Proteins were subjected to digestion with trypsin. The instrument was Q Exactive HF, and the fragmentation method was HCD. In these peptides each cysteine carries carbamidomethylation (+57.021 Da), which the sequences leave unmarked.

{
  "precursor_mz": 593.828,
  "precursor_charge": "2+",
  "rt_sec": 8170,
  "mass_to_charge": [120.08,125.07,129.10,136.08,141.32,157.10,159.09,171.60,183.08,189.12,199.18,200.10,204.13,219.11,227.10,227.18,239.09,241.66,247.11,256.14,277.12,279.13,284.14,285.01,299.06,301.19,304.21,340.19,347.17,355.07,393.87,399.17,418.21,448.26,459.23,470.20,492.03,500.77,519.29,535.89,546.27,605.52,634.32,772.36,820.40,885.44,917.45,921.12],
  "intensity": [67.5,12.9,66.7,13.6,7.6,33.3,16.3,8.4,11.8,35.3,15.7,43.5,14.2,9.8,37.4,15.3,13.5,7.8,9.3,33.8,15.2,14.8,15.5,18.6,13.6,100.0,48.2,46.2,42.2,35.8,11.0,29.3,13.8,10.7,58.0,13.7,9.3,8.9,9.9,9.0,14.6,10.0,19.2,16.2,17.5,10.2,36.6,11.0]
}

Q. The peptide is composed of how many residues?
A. Its length is 11 residues.

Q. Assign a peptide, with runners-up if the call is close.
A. AQFAQPEILIG (near certain, 99%)

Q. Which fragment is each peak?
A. Imm-F = 120.08, b(2)-NH3 = 183.08, y(2) = 189.12, b(2) = 200.10, internal PEI = 340.19, b(3) = 347.17, b(4) = 418.21, b(5) = 546.27, b(7) = 772.36, b(8) = 885.44

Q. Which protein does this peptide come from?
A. Enoyl-CoA hydratase, mitochondrial (ECHS1, P30084), residues 158 to 168.

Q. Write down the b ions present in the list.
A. b2, b3, b4, b5, b7 and b8.

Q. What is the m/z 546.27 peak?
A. m/z 546.27 is labelled b(5), which refers to the first 5 residues (AQFAQ), charge 1+.